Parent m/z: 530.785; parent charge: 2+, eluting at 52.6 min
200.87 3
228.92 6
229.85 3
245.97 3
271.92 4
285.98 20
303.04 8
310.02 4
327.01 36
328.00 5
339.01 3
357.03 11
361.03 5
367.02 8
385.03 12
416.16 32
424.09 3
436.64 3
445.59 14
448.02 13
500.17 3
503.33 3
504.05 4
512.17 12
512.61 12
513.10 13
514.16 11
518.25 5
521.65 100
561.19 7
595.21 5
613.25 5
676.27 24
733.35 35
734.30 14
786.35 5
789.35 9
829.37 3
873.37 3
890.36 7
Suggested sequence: GLTIDLSEGR - confident
Chemical formula: C44H77N13O17
Peak labels: 357.03: a4 | 361.03: y3 | 385.03: b4 | 445.59: y8(2+) | 448.02: y4 | 500.17: b5 | 521.65: precursor-H2O(2+) | 561.19: y5 | 595.21: b6-H2O | 613.25: b6 | 676.27: y6 | 789.35: y7 | 829.37: b8 | 873.37: y8-NH3 | 890.36: y8

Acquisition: Sample organism: Rhizobium cf. leguminosarum. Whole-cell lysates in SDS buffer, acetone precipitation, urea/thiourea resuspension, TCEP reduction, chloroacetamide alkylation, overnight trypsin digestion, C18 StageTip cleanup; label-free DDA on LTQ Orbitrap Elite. The digestion used trypsin. Mass spectrometer LTQ Orbitrap Elite, fragmentation CID. Low-resolution MS/MS; allow 0.5 m/z on fragment masses.